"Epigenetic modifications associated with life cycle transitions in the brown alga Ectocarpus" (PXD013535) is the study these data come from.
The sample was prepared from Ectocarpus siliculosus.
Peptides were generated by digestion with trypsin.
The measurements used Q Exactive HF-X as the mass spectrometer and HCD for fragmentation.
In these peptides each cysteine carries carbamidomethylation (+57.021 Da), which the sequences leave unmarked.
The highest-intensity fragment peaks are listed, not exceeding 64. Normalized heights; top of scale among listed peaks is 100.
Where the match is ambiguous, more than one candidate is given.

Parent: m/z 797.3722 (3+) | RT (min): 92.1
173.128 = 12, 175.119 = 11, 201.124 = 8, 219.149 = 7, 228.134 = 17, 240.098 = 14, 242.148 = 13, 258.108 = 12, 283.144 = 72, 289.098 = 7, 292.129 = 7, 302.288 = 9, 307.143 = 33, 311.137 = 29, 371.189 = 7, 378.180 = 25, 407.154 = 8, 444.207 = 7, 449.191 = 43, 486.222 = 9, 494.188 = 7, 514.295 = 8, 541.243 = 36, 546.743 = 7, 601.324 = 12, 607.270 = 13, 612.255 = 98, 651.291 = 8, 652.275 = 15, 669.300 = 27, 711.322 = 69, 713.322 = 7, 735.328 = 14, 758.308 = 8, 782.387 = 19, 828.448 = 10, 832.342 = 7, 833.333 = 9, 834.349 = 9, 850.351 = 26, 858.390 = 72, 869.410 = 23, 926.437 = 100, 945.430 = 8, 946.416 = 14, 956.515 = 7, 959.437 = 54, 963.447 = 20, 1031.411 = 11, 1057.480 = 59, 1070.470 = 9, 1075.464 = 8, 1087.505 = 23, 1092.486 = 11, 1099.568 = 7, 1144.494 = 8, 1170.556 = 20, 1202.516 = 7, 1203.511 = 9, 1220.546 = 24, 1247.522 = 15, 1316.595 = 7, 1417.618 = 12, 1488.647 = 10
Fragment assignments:
173.128  SI-28 internal
201.124  SI internal
228.134  b2
240.098  EQ-18 internal
242.148  QL internal
258.108  EQ internal
292.129  YQ internal
307.143  y2
371.189  LEQ internal
378.180  y3
407.154  DYQ internal
444.207  b4
486.222  QDLE internal
494.188  NTDY internal
541.243  y4
607.270  b5
652.275  y5-17
669.300  y5
735.328  b6
782.387  y6
832.342  b7-18
833.333  b7-17
850.351  b7
869.410  y7
926.437  y8
945.430  b8-18
946.416  b8-17
963.447  b8
1057.480  y9
1075.464  b9-17
1092.486  b9
1170.556  y10
1202.516  b10-18
1203.511  b10-17
1220.546  b10
1316.595  b11-17
Interpretation: INTDYQDLEQLMGSIQYACK
Probability: 99%
Theoretical neutral mass: 2389.0930 Da; Intensity explained: 50%; Bonds covered: 16 of 19; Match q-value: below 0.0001; Protein: fructose-bisphosphatase (FBP, D8LLS2); Residues: 76-95; Protein's organism: Ectocarpus siliculosus; Observed mass: 2389.095 Da